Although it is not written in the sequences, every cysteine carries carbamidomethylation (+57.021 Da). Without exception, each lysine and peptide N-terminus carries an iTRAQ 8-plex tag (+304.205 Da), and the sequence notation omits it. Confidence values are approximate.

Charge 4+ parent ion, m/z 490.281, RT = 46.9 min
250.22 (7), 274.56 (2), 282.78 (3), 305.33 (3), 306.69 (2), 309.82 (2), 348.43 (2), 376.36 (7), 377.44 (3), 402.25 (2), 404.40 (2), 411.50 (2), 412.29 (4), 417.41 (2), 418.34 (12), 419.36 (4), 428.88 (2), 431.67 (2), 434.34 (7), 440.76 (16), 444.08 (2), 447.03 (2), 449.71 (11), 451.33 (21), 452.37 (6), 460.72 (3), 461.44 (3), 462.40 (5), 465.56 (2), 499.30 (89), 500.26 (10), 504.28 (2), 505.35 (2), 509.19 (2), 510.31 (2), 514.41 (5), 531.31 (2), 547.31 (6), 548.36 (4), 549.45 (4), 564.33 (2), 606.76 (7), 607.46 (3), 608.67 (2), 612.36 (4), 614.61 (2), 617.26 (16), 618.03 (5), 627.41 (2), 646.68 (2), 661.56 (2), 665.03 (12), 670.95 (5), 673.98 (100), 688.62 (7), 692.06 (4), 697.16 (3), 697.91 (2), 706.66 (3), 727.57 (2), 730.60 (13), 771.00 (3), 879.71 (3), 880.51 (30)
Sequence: LSAEERDQLLPNLR (confidence 98%)
Calculated mass: 1957.0899 Da | Cleavages seen: 6 of 13 | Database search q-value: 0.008 | Observed mass: 1957.095 Da | Stretches of unproven order: A3-Q8, N12-R14
Labelled peaks: 402.25 is y3, 418.34 is b1, 419.36 is b1 M+1, 499.30 is y4, 500.26 is y4 M+1, 505.35 is b2, 612.36 is y5, 617.26 is b8++, 665.03 is b9-H2O++, 673.98 is b9++, 730.60 is b10++

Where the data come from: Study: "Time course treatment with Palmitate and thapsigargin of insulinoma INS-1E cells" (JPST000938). In terms of species, the sample is from Rattus rattus. Recorded for this sample: material: INS-1E insulinoma cells; strain: INS-1E. Cleavage enzyme: trypsin. Instrument: LTQ Orbitrap Velos (fragmentation by CID). Fragment m/z values are accurate only to about 0.5.